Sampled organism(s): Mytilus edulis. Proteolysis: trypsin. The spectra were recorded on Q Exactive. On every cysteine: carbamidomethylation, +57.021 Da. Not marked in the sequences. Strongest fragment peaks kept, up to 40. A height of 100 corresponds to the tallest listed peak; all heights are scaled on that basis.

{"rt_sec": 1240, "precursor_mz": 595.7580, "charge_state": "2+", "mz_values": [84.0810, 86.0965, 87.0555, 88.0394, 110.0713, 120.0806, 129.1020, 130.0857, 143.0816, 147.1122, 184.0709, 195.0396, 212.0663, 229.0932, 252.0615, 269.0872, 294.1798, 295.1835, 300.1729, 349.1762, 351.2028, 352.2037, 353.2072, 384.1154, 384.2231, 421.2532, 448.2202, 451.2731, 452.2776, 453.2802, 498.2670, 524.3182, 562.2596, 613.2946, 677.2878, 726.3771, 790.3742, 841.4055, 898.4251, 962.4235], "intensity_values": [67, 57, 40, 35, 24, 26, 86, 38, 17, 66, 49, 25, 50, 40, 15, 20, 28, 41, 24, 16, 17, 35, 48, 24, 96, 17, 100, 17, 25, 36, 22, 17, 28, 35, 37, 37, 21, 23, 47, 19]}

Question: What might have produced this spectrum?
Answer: NNGDLDNPGM[+15.9949]K - 0.99

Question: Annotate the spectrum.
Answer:
imm(K-NH3) 84.0810
imm(L/I) 86.0965
a1 87.0555
imm(D) 88.0394
y1-H2O 129.1020
y1-NH3 130.0857
y1 147.1122
b2-NH3 212.0663
b2 229.0932
b3-NH3 269.0872
b4-NH3 384.1154
y4-CH4SO 384.2231
y4 448.2202
y5-CH4SO 498.2670
y5 562.2596
y6-CH4SO 613.2946
y6 677.2878
y7-CH4SO 726.3771
y7 790.3742
y8-CH4SO 841.4055
y9-CH4SO 898.4251
y9 962.4235